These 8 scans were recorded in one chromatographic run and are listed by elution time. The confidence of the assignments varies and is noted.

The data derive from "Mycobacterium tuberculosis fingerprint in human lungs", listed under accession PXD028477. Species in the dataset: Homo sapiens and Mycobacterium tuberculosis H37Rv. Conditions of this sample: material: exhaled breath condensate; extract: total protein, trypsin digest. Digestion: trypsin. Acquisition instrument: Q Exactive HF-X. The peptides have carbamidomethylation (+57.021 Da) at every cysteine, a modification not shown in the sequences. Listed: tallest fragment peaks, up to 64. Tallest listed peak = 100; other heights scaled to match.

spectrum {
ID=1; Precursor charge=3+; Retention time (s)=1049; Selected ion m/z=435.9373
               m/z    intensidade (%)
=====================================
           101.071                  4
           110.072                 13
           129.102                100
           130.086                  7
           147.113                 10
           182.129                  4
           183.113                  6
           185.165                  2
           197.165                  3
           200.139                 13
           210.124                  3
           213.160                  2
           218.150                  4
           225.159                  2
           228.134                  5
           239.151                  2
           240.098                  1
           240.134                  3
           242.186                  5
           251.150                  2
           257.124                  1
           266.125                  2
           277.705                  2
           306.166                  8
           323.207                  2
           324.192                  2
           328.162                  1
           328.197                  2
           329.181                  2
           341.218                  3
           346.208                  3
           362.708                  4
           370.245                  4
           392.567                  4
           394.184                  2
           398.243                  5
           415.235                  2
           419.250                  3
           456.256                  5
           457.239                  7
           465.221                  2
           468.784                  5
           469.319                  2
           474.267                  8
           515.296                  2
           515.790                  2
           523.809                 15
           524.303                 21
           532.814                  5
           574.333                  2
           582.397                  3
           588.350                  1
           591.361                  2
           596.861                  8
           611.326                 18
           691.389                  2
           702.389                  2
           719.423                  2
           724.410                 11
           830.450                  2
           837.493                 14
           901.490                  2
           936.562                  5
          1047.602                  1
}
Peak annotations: 147.11 = y1+ +K | 218.15 = y2+ +A | 346.21 = y3+ +Q | 474.27 = y4+ +Q | 611.33 = y5+ +H | 306.17 = y5++ | 724.41 = y6+ +L | 362.71 = y6++ | 837.49 = y7+ +L | 419.25 = y7++ | 936.56 = y8+ +V | 468.78 = y8++ | 532.81 = y9++ +Q | 596.86 = y10++ +K | 398.24 = y10+++ | 242.19 = b2+ +LK | 370.25 = b3+ +Q | 582.40 = b5+ +VL | 129.10 = y1-H2O+ | 130.09 = y1-NH3+ | 200.14 = y2-H2O+ | 328.20 = y3-H2O+ | 329.18 = y3-NH3+ | 456.26 = y4-H2O+ | 457.24 = y4-NH3+ | 1047.60 = y9-NH3+ | 524.30 = y9-NH3++ | 588.35 = y10-NH3++ | 225.16 = b2-NH3+ | 185.17 = VL-CO internal | 213.16 = VL internal | 228.13 = QV internal | 251.15 = LH internal | 257.12 = QQ internal | 266.13 = HQ internal | 328.16 = QQA internal | 341.22 = QVL internal | 394.18 = HQQ internal | 465.22 = HQQA internal | 101.07 = Q immonium | 110.07 = H immonium
Sequence: LKQVLLHQQAK
Probability: 99%
Calculated monoisotopic mass: 1304.7929 Da; Error: -2.1 ppm

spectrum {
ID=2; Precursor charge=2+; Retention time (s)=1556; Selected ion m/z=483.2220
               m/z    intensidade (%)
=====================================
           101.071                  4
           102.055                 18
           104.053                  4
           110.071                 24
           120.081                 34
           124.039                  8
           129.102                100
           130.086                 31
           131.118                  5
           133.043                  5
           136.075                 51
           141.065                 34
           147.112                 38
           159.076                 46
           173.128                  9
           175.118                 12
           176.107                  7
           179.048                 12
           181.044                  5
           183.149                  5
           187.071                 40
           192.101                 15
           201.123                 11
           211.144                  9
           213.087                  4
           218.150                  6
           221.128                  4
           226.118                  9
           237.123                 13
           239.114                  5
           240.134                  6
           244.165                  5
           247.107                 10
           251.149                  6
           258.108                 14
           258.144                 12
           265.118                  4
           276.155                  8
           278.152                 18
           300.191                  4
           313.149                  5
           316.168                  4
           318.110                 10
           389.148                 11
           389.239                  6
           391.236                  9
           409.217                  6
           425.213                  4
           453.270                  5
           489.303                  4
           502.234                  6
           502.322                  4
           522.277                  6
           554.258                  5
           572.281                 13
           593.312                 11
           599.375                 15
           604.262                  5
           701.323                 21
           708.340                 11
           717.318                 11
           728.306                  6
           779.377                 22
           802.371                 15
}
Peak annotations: 175.12 = y1+ +R | 409.22 = y3+ +SF | 572.28 = y4+ +Y | 701.32 = y5+ +E | 802.37 = y6+ +T | 265.12 = b2+ +YT | 247.11 = b2-H2O+ | 237.12 = a2+ | 102.06 = E immonium | 120.08 = F immonium | 136.08 = Y immonium
Sequence: YTEYSFR
Probability: 80%
Close rivals: anything else - 20%

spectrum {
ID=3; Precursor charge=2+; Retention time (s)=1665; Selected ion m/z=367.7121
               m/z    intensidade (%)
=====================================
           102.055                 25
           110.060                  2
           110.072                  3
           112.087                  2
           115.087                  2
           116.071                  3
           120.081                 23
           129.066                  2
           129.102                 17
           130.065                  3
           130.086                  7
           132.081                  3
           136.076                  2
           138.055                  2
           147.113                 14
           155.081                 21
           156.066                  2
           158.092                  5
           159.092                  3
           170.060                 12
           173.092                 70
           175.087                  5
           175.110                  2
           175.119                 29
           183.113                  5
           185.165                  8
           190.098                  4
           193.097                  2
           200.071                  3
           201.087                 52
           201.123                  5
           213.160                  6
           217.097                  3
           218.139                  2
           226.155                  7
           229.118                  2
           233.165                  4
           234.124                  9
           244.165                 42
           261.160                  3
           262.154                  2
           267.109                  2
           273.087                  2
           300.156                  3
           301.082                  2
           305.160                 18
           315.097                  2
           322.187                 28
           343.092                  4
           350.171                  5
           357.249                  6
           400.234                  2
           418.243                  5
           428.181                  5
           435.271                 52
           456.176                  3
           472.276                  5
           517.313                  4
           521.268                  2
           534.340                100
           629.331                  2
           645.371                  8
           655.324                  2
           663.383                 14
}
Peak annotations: nothing assigned
Sequence: none found

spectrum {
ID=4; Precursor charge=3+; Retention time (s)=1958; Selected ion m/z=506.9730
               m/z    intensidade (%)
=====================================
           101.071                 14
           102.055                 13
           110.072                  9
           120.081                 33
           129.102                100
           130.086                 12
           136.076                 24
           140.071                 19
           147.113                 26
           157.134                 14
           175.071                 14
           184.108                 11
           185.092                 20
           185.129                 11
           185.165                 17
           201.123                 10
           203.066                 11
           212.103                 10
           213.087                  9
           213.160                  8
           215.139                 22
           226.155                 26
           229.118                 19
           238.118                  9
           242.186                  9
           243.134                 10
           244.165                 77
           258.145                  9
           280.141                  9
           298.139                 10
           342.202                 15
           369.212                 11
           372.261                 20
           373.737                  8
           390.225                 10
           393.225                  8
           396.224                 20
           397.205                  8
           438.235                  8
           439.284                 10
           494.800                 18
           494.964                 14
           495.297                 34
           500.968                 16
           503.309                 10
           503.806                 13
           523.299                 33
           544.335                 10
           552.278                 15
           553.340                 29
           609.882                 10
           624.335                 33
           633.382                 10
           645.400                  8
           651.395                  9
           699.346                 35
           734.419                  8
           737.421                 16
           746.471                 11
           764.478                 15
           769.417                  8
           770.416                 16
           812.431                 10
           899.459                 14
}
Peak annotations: 258.15 = b2+ +EK | 651.40 = b6+ | 764.48 = b7+ +L | 439.28 = b8++ +L | 503.81 = b9++ +E | 369.21 = b3-NH3+ | 633.38 = b6-H2O+ | 746.47 = b7-H2O+ | 373.74 = b7-H2O++ | 494.80 = b9-H2O++ | 495.30 = b9-NH3++ | 102.06 = a1+ | 500.97 = parent-H2O+++
Sequence: EKKAPPLLEGAPLR
Probability: 25%
Close rivals: IDLSVAMKSLLTVK via the M+1 peak - 10%; anything else - 65%

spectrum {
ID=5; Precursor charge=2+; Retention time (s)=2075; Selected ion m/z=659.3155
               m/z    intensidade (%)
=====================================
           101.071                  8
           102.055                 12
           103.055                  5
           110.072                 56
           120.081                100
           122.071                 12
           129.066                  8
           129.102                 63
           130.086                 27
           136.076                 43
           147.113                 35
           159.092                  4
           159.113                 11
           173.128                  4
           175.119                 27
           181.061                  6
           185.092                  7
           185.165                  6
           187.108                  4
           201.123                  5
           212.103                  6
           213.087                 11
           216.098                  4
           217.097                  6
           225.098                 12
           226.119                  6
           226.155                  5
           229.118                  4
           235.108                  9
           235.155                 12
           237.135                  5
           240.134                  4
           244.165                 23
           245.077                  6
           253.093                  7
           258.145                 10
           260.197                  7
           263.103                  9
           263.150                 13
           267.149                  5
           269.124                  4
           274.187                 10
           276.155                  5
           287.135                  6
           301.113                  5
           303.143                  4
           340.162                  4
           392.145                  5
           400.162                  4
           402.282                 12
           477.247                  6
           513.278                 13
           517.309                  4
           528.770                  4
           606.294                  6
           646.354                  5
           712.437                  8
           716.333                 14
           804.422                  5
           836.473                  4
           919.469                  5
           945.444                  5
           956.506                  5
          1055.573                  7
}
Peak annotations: nothing assigned
Sequence: unknown

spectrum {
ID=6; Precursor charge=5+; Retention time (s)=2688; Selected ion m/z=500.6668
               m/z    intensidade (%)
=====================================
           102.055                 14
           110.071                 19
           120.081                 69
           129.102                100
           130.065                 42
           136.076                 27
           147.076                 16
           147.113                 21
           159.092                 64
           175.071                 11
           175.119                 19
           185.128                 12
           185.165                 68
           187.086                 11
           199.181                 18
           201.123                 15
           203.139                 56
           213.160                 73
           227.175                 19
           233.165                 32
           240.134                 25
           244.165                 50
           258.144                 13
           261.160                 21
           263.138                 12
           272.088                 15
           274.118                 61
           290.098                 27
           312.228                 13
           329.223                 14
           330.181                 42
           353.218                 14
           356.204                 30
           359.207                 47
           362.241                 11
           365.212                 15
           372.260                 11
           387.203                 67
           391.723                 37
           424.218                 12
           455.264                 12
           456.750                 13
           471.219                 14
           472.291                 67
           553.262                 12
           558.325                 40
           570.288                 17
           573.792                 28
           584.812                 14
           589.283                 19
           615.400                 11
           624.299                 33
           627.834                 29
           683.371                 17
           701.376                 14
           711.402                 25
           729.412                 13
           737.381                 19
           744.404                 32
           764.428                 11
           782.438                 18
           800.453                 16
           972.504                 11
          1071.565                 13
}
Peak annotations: 147.11 = y1+ +K | 244.17 = y2+ +P | 372.26 = y3+ +K | 558.33 = y5+ +GE | 744.40 = y6+ +W | 573.79 = y10++ | 456.75 = b8++ | 627.83 = b11++ +VWG | 129.10 = y1-H2O+ | 353.22 = b3-H2O+ | 272.09 = SSD-H2O internal | 290.10 = SSD internal | 102.06 = E immonium | 110.07 = H immonium | 136.08 = Y immonium | 159.09 = W immonium
Sequence: LKEGAHYLVWGVSSDLWGEKPK
Probability: 90%
Calculated monoisotopic mass: 2498.2958 Da; Error: +0.7 ppm

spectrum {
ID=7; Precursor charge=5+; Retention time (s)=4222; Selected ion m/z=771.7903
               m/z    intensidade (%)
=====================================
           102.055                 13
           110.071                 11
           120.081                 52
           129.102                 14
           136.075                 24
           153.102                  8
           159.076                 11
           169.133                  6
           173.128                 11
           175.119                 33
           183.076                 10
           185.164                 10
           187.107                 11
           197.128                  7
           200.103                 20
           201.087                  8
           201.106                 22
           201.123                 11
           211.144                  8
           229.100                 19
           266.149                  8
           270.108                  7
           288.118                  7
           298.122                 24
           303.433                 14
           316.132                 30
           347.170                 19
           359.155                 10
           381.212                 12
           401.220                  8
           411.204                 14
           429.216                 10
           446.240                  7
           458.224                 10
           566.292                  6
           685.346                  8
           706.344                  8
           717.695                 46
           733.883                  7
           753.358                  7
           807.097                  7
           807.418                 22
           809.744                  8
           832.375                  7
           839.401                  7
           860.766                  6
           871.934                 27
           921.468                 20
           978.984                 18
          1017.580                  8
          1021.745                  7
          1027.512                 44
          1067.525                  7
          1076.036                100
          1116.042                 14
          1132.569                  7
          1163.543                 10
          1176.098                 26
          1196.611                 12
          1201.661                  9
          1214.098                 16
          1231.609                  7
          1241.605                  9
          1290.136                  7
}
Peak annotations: 175.12 = y1+ +R | 566.29 = y4+ +LYD | 839.40 = y6+ +CI | 1196.61 = y9+ +PFL | 733.88 = y11++ +NR | 807.42 = y12++ +F | 871.93 = y13++ +E | 921.47 = y14++ +V | 978.98 = y15++ +D | 1027.51 = y16++ +P | 685.35 = y16+++ | 1076.04 = y17++ +P | 717.70 = y17+++ | 1132.57 = y18++ +L | 1176.10 = y19++ +S | 1241.61 = y20++ +M | 1290.14 = y21++ +P | 159.08 = b2+ +GT | 288.12 = b3+ +E | 359.16 = b4+ +A | 458.22 = b5+ +V | 1163.54 = b12+ | 411.20 = y6-H2O++ | 1067.53 = y17-NH3++ | 270.11 = b3-H2O+ | 832.38 = b9-H2O+ | 173.13 = SL-CO internal | 183.08 = EA-H2O internal | 201.09 = EA internal | 201.11 = PM-CO internal | 201.12 = SL internal | 211.14 = IP internal | 229.10 = PM internal | 298.12 = PMS-H2O internal | 316.13 = PMS internal | 429.22 = IPMS internal | 102.06 = E immonium | 120.08 = F immonium | 136.08 = Y immonium
Sequence: GTEAVGSTFLEAIPMSLPPDVEFNRPFLCILYDR
Probability: 99%
Calculated monoisotopic mass: 3853.9059 Da; Error: +2.4 ppm

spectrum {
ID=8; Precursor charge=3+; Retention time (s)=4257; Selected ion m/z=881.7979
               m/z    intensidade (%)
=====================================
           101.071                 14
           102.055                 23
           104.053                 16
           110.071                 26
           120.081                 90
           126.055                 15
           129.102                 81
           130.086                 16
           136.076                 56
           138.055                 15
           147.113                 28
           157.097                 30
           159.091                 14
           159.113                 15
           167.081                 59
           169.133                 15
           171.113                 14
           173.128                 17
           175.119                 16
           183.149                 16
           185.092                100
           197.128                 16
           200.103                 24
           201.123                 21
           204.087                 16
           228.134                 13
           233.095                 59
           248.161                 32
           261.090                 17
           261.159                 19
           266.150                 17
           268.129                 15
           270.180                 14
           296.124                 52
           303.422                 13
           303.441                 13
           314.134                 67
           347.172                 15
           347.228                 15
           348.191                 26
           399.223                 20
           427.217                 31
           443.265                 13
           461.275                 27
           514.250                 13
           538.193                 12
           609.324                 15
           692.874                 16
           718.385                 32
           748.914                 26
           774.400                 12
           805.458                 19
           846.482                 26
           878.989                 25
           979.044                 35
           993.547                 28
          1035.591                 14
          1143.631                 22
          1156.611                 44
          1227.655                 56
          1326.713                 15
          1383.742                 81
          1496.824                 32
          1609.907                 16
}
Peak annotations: 147.11 = y1+ +K | 248.16 = y2+ +T | 347.23 = y3+ +V | 718.39 = y6+ +GQW | 846.48 = y7+ +K | 993.55 = y8+ +F | 1156.61 = y9+ +Y | 1227.66 = y10+ +A | 1326.71 = y11+ +V | 1383.74 = y12+ +G | 1496.82 = y13+ +L | 748.91 = y13++ | 1609.91 = y14+ +L | 805.46 = y14++ | 878.99 = y15++ +F | 979.04 = y17++ +SI | 1035.59 = y18++ +I | 1143.63 = y20++ +SE | 261.09 = b2+ +EM | 129.10 = y1-H2O+ | 130.09 = y1-NH3+ | 102.06 = a1+ | 233.10 = a2+ | 157.10 = GV internal | 167.08 = PS-H2O internal | 171.11 = LG internal | 173.13 = IS-CO internal | 185.09 = PS internal | 201.12 = IS internal | 228.13 = GVA internal | 261.16 = IF internal | 270.18 = LGV internal | 296.12 = PSE-H2O internal | 314.13 = PSE internal | 348.19 = SIF internal | 427.22 = PSEI internal | 461.28 = ISIF internal | 514.25 = PSEIS internal | 101.07 = Q immonium | 104.05 = M immonium | 120.08 = F immonium | 136.08 = Y immonium | 159.09 = W immonium
Sequence: EMPSEISIFLLGVAYFKGQWVTK
Probability: 99%
Calculated monoisotopic mass: 2642.3818 Da; Error: -3.8 ppm